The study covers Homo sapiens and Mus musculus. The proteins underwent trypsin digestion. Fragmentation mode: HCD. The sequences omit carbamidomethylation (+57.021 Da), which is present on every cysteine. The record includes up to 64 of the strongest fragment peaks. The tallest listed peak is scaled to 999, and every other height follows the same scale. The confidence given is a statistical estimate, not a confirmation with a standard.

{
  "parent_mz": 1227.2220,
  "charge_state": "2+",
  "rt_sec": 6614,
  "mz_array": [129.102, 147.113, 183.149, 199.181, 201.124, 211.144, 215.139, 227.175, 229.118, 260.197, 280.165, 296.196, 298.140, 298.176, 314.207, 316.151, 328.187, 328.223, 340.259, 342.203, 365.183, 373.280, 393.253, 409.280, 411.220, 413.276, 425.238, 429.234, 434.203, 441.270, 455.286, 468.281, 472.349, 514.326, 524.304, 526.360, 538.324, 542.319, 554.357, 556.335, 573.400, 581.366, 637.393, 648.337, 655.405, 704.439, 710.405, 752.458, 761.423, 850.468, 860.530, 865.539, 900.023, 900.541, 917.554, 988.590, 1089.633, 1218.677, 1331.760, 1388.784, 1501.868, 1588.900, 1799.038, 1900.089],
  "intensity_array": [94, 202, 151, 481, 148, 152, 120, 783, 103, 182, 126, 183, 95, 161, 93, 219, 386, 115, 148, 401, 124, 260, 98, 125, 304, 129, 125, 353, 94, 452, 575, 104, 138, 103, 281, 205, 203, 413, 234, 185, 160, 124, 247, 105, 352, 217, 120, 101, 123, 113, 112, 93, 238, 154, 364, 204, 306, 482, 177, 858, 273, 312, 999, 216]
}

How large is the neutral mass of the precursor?
Multiplying (m/z − 1.00728) by 2 gives a neutral mass of 2452.429 Da.

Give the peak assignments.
[(147.113, "y1+ +K"), (260.197, "y2+ +I"), (373.280, "y3+ +L"), (472.349, "y4+ +V"), (573.400, "y5+ +T"), (704.439, "y6+ +M"), (860.530, "y8+ +GV"), (917.554, "y9+ +G"), (988.590, "y10+ +A"), (1089.633, "y11+ +T"), (1218.677, "y12+ +E"), (1331.760, "y13+ +I"), (1388.784, "y14+ +G"), (1501.868, "y15+ +L"), (1588.900, "y16+ +S"), (1799.038, "y18+ +PL"), (900.023, "y18++"), (1900.089, "y19+ +T"), (227.175, "b2+ +LL"), (340.259, "b3+ +L"), (455.286, "b4+ +D"), (554.357, "b5+ +V"), (655.405, "b6+ +T"), (752.458, "b7+ +P"), (865.539, "b8+ +L"), (129.102, "y1-H2O+"), (637.393, "b6-H2O+"), (199.181, "a2+"), (526.360, "a5+"), (183.149, "internal PL-CO"), (201.124, "internal VT"), (211.144, "internal PL"), (229.118, "internal LD"), (280.165, "internal VTP-H2O"), (296.196, "internal LSL-H2O"), (298.140, "internal DVT-H2O"), (298.176, "internal VTP"), (314.207, "internal LSL"), (316.151, "internal DVT"), (328.187, "internal LDV"), (342.203, "internal LLD"), (429.234, "internal LDVT"), (441.270, "internal LLDV"), (468.281, "internal PLSLG"), (581.366, "internal PLSLGI")]

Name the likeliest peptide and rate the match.
LLLDVTPLSLGIETAGGVMTVLIK (99%)

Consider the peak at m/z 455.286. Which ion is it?
The signal at m/z 455.286 is annotated b4+: the first 4 residues (LLLD), charge 1+.

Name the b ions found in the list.
b2, b3, b4, b5, b6, b7 and b8.

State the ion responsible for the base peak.
m/z 1799.038 represents y18+, namely the last 18 residues (PLSLGIETAGGVMTVLIK), charge 1+.

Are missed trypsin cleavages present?
No.